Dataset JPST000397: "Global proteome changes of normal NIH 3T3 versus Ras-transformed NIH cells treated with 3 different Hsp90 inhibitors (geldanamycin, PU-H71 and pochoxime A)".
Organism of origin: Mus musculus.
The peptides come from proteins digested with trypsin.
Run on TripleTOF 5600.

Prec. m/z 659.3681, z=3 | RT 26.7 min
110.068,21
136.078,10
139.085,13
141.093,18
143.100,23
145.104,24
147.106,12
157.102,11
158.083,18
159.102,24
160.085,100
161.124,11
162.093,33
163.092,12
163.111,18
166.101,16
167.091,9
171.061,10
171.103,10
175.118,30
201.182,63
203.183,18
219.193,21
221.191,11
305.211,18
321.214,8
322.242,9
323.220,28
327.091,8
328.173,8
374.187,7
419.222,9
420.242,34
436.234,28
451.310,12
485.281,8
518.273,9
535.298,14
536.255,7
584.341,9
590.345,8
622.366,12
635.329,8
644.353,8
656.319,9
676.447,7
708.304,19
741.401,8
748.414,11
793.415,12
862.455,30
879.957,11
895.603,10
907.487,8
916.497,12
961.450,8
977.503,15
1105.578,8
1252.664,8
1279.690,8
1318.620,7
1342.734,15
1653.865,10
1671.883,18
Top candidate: [iTRAQ8plex]-DFK[iTRAQ8plex]DNNVVFNR [very strong, 99%]
Formula: C74[13C]14H138N24[15N]2O25
Theoretical neutral mass: 1975.0737 Da
Mass error: +4.4 ppm
Intensity explained: 17%
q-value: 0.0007
Protein match: Mitochondrial import inner membrane translocase subunit TIM44 (Timm44, O35857)
Protein positions: 247-257
Taxon: Mus musculus
Order not fixed by the main ion series: F2-D4, F9-N10
Peak labels:
175.12  y1
436.23  y3
535.30  y4
748.41  y6
862.46  y7
420.24  b1
1342.73  b6
518.27  y4-NH3